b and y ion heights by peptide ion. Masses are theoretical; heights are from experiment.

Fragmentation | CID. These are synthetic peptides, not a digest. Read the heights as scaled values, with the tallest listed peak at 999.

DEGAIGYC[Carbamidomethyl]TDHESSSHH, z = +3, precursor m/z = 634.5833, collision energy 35
245.077 | 70 [b2]
302.098 | 80 [b3]
373.135 | 150 [b4]
468.184 | 40 [y8++]
486.219 | 100 [b5]
518.708 | 10 [y9++]
543.241 | 20 [b6]
598.723 | 90 [y10++]
680.255 | 110 [y11++]
708.765 | 999 [y12++]
765.307 | 669 [y13++]
800.826 | 70 [y14++]
820.333 | 20 [y7]
829.337 | 589 [y15++]
873.837 | 10 [b16++]

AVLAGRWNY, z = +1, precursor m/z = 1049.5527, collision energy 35
355.234 | 90 [b4]
412.255 | 60 [b5]
482.203 | 80 [y3]
568.357 | 999 [b6]
638.305 | 130 [y4]
695.326 | 140 [y5]
754.436 | 220 [b7]
766.363 | 150 [y6]
868.479 | 969 [b8]
879.447 | 140 [y7]
978.516 | 20 [y8]

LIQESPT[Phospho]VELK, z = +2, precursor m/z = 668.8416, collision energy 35
227.175 | 90 [b2]
260.197 | 80 [y2]
335.165 | 10 [y5++]
355.234 | 170 [b3]
383.691 | 40 [y6++]
389.239 | 170 [y3]
427.207 | 30 [y7++]
484.277 | 160 [b4]
488.308 | 70 [y4]
555.758 | 999 [y9++]
571.309 | 310 [b5]
612.300 | 90 [y10++]
766.375 | 490 [y6]
849.375 | 10 [b7]
853.407 | 400 [y7]
948.444 | 50 [b8]
982.449 | 230 [y8]
1077.486 | 50 [b9]
1110.508 | 60 [y9]
1190.570 | 40 [b10]

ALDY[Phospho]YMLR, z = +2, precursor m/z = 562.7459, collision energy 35
175.119 | 50 [y1]
185.128 | 90 [b2]
288.203 | 110 [y2]
300.155 | 50 [b3]
419.243 | 70 [y3]
470.685 | 160 [y6++]
527.227 | 170 [y7++]
543.185 | 90 [b4]
582.307 | 140 [y4]
706.248 | 40 [b5]
825.336 | 160 [y5]
837.289 | 90 [b6]
940.363 | 999 [y6]
950.373 | 110 [b7]

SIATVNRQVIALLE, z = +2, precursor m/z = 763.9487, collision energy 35
261.145 | 100 [y2]
374.229 | 60 [y3]
445.266 | 80 [y4]
528.314 | 30 [y9++]
541.819 | 40 [b10++]
558.350 | 70 [y5]
577.848 | 639 [y10++]
628.372 | 10 [y11++]
633.880 | 999 [b12++]
657.418 | 10 [y6]
663.891 | 10 [y12++]
690.422 | 589 [b13++]
742.421 | 30 [b7]
870.479 | 20 [b8]
969.548 | 150 [b9]
1055.621 | 20 [y9]
1082.632 | 250 [b10]
1153.669 | 230 [b11]
1154.689 | 100 [y10]
1266.753 | 250 [b12]

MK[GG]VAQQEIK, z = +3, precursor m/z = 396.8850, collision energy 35
147.113 | 90 [y1]
187.596 | 20 [b2++]
237.131 | 60 [b3++]
259.153 | 350 [y4++]
260.197 | 330 [y2]
272.649 | 320 [b4++]
323.182 | 250 [y5++]
336.679 | 769 [b5++]
358.701 | 130 [y6++]
374.186 | 280 [b2]
389.239 | 320 [y3]
400.708 | 30 [b6++]
408.235 | 230 [y7++]
465.229 | 320 [b7++]
473.254 | 200 [b3]
517.298 | 999 [y4]
521.771 | 190 [b8++]
529.304 | 509 [y8++]
544.291 | 210 [b4]
645.357 | 290 [y5]
672.350 | 110 [b5]
716.394 | 80 [y6]
800.408 | 10 [b6]
815.462 | 70 [y7]
929.451 | 30 [b7]

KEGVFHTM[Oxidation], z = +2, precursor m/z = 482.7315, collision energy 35
166.053 | 120 [y1]
258.145 | 150 [b2]
267.101 | 450 [y2]
315.166 | 20 [b3]
325.652 | 10 [y5++]
349.685 | 60 [b6++]
354.163 | 20 [y6++]
400.208 | 270 [b7++]
404.160 | 190 [y3]
414.235 | 200 [b4]
418.684 | 40 [y7++]
551.228 | 340 [y4]
561.303 | 130 [b5]
650.297 | 40 [y5]
698.362 | 539 [b6]
707.318 | 709 [y6]
799.410 | 190 [b7]
836.361 | 999 [y7]

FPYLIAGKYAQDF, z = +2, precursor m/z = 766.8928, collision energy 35
245.128 | 40 [b2]
281.113 | 70 [y2]
408.192 | 100 [b3]
409.172 | 130 [y3]
445.760 | 30 [b8++]
450.217 | 10 [y8++]
480.209 | 50 [y4]
506.759 | 20 [y9++]
521.276 | 260 [b4]
562.811 | 20 [b10++]
626.840 | 120 [b11++]
634.360 | 450 [b5]
643.272 | 50 [y5]
644.832 | 30 [y11++]
684.353 | 999 [b12++]
693.359 | 220 [y12++]
705.397 | 470 [b6]
828.389 | 659 [y7]
890.513 | 60 [b8]
899.426 | 849 [y8]
1012.510 | 490 [y9]
1053.577 | 90 [b9]
1124.614 | 220 [b10]
1125.594 | 300 [y10]
1252.672 | 160 [b11]
1288.657 | 130 [y11]

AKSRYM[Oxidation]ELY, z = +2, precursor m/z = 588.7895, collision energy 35
182.081 | 30 [y1]
200.139 | 20 [b2]
295.165 | 50 [y2]
377.189 | 20 [b6++]
424.208 | 20 [y3]
441.711 | 90 [b7++]
443.272 | 60 [b4]
489.223 | 190 [y7++]
498.253 | 999 [b8++]
553.271 | 40 [y8++]
571.243 | 50 [y4]
606.336 | 20 [b5]
753.371 | 70 [b6]
882.414 | 90 [b7]
890.408 | 10 [y6]
977.440 | 170 [y7]
995.498 | 60 [b8]